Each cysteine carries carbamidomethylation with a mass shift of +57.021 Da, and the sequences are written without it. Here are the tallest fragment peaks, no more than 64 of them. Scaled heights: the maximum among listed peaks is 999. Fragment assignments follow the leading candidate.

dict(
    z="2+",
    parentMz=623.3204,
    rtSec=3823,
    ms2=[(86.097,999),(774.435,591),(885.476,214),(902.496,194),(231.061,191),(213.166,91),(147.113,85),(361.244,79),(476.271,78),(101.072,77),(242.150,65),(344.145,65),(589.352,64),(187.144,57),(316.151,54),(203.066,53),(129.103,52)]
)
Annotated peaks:
- 147.11: y1
- 361.24: y3
- 476.27: y4
- 589.35: y5
- 774.44: y7
- 902.50: y8
- 231.06: b2
- 344.15: b3
- 129.10: y1-H2O
- 203.07: a2
- 316.15: a3
- 242.15: internal IQ
- 86.10: imm(L/I)
- 101.07: imm(Q)
Assignment: DDIQGQLDTLK (confidence 99%)
PTMs: none; Formula: C52H88N14O21; Calculated mass: 1244.6248 Da; Error: +1.1 ppm; Intensity explained: 88%; Bonds covered: 7 of 10; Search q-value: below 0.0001; Neutral mass: 1244.626 Da; Order not fixed by the main ion series: G5-Q6, T9-L10

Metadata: Source organism: Microbacterium sp. Proteins separated briefly by SDS-PAGE, excised as polyacrylamide bands, trypsin-digested; peptides analysed by nanoLC-MS/MS on a Q Exactive HF with a 180-min gradient. Sample conditions: strain: Viu2A. Digestion was done with trypsin. Acquisition was done on Q Exactive HF.